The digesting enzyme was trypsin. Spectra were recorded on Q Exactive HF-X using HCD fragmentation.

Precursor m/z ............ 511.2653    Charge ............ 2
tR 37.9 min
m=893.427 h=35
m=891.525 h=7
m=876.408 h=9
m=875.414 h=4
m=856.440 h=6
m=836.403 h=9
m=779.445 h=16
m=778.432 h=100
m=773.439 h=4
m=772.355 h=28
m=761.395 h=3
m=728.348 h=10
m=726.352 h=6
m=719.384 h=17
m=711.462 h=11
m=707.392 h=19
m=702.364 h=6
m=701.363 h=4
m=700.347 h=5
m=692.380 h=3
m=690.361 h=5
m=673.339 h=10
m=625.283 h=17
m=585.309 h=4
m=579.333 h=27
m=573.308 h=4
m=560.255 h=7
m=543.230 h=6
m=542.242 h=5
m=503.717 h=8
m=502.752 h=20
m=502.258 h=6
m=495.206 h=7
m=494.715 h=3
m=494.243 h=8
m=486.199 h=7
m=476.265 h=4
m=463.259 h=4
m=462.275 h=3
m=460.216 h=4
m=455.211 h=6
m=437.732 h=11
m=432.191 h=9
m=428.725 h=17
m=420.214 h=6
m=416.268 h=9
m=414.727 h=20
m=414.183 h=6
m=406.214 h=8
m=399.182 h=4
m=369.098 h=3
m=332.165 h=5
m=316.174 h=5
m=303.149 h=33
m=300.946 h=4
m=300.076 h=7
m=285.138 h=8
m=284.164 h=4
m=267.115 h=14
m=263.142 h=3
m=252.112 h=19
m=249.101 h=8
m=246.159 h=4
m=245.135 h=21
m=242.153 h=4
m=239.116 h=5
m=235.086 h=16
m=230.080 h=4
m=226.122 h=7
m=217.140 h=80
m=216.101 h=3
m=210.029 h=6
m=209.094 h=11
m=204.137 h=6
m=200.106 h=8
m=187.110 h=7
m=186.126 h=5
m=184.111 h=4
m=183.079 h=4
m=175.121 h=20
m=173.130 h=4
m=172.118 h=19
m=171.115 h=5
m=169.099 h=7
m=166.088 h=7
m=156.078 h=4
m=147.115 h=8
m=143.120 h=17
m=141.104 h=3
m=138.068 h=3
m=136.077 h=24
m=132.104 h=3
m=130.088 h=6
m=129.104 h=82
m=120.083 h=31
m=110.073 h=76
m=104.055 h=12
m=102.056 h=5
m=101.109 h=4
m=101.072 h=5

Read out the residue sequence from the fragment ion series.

A neutral mass of 1020.516 Da follows from the precursor at m/z 511.2653 with charge 2+.

Beginning at water plus a proton (19.018), read the y ions from the C-terminus:
y1 166.088: +147.070 = F
y2 303.149: +137.061 = H
y3 432.191: +129.042 = E
y4 560.255: +128.064 = Q
y5 673.339: +113.084 = L/I
y6 836.403: +163.064 = Y
y7 893.427: +57.024 = G
What remains between the final y ion and the whole peptide (MH+)? 128.10 = K

Reading the b ions from the N-terminus, with a proton (1.007) as the start:
b2 186.126: +185.119 = possibly G + K (order not shown)
b4 462.275: +276.149 = possibly L/I + Y (order not shown)
b6 719.384: +257.109 = possibly A + W, or E + Q (order not shown)
b7 856.440: +137.056 = H
From: last b ion; to: whole peptide (MH+ - H2O); difference: 147.07 = F

The match is KGYLQEHF (calculated mass 1020.503 Da). Note that the steps do not separate L from I.

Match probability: 99%
Fragment assignments: y1 166.088, y2 303.149, y3 432.191, y4 560.255, y5 673.339, y6 836.403, y7 893.427, b2 186.126, b4 462.275, b6 719.384, b7 856.440, b7++ 428.725, y2-H2O 285.138, y3-H2O 414.183, y4-H2O 542.242, y4-NH3 543.230, y7-H2O 875.414, y7-NH3 876.408, b2-NH3 169.099, b3-NH3 332.165, b5-NH3 573.308, b6-H2O 701.363, b7-NH3++ 420.214, a1 101.109, parent-H2O++ 502.258, parent-NH3++ 502.752, Q immonium 101.072, E immonium 102.056, H immonium 110.073, F immonium 120.083, Y immonium 136.077